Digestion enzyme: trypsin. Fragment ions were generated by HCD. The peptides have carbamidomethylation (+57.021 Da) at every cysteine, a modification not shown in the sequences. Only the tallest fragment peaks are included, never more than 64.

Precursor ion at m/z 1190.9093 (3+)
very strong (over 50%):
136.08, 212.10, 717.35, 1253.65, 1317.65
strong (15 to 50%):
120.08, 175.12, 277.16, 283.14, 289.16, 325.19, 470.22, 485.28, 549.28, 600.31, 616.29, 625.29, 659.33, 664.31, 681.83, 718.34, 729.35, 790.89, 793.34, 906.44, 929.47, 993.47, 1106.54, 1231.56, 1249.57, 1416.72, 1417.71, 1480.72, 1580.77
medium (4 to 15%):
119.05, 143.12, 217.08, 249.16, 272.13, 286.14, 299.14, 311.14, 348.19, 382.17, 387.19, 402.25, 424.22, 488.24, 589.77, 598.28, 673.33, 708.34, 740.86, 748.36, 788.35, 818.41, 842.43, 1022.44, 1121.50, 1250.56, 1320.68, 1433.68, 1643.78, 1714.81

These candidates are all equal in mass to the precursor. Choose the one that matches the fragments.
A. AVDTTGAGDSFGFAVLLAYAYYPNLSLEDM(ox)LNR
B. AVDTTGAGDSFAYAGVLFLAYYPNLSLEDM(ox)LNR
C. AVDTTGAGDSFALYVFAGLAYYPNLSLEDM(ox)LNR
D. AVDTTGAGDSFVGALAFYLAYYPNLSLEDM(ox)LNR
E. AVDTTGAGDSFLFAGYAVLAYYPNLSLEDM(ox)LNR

The answer is D, AVDTTGAGDSFVGALAFYLAYYPNLSLEDM(ox)LNR.

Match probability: 0.99
Fragment matches:
120.08  imm. F
136.08  imm. Y
143.12  a2+
175.12  y1+
212.10  internal PN
217.08  internal DT
249.16  internal YL-CO
272.13  y2-NH3+
277.16  internal YL
283.14  internal FY-CO
286.14  b3+
289.16  y2+
311.14  internal FY
325.19  internal PNL
348.19  internal YLA
382.17  internal AFY
387.19  b4+
402.25  y3+
424.22  internal FYL
470.22  b5-H2O+
485.28  y4-CH4SO+
488.24  b5+
549.28  y4+
598.28  b7-H2O+
600.31  y5-CH4SO+
616.29  b7+
659.33  y11++
664.31  y5+
673.33  b8+
729.35  y6-CH4SO+
740.86  y12++
788.35  b9+
793.34  y6+
906.44  y7+
929.47  y8-CH4SO+
993.47  y8+
1022.44  b11+
1106.54  y9+
1121.50  b12+
1231.56  b14-H2O+
1249.57  b14+
1253.65  y11-CH4SO+
1317.65  y11+
1416.72  y12-CH4SO+
1433.68  b16+
1480.72  y12+
1580.77  b17+
1643.78  y13+
1714.81  y14+